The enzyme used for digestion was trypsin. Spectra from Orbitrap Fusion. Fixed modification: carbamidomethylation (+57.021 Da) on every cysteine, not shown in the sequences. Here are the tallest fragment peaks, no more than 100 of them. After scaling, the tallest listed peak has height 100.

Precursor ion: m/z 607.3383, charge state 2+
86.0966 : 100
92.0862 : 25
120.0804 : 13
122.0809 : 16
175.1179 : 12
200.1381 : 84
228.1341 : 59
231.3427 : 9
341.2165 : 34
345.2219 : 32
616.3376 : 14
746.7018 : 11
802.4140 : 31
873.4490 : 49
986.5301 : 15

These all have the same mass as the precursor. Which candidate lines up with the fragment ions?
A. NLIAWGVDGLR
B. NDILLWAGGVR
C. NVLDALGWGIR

Answer A: NLIAWGVDGLR. Matched fragment ions of the b and y series: 8 for A, 1 for B and 2 for C.

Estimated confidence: 0.99
Ions assigned: imm. L/I 86.0966, y1 175.1179, a2 200.1381, b2 228.1341, b3 341.2165, y3 345.2219, y6 616.3376, y7 802.4140, y8 873.4490, y9 986.5301